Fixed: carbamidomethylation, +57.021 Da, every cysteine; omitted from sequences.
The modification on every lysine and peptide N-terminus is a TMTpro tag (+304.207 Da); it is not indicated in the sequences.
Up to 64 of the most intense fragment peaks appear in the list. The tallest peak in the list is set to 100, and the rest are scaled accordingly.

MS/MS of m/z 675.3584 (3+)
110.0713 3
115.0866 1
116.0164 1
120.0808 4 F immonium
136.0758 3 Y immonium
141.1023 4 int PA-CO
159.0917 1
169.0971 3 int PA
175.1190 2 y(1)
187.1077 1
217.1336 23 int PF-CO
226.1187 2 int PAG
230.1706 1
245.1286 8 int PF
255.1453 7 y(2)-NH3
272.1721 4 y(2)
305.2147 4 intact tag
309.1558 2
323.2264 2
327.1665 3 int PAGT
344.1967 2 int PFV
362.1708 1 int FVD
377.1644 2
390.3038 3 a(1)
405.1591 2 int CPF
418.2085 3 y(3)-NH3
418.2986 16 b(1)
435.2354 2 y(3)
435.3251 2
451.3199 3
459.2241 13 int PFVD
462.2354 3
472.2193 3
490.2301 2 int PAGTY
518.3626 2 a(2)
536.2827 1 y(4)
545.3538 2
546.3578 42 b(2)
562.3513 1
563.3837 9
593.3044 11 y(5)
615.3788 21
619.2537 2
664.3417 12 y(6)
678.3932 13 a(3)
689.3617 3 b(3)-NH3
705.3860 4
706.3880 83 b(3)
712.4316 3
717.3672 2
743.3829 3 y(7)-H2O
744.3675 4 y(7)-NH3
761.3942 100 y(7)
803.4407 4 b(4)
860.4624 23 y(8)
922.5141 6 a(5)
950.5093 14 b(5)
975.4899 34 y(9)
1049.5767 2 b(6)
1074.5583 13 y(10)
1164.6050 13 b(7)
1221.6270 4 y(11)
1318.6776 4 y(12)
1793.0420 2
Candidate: LQCPFVDVPAGTYPR [very strong, 99%]
Chemical formula: C86[13C]7H143N21[15N]2O25S | Monoisotopic mass: 2023.0522 Da | Explained intensity: 87% | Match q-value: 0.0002 | Organism: Rattus norvegicus

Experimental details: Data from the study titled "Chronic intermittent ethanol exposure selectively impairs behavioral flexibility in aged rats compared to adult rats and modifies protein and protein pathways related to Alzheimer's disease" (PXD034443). The sample was prepared from Rattus norvegicus. The sample: material: hippocampus; time: young adult (8 weeks old at start); tmt mix: ethanol gavage and water gavage rats; fraction: 7. The digestion used trypsin. Spectra were acquired on Q Exactive HF.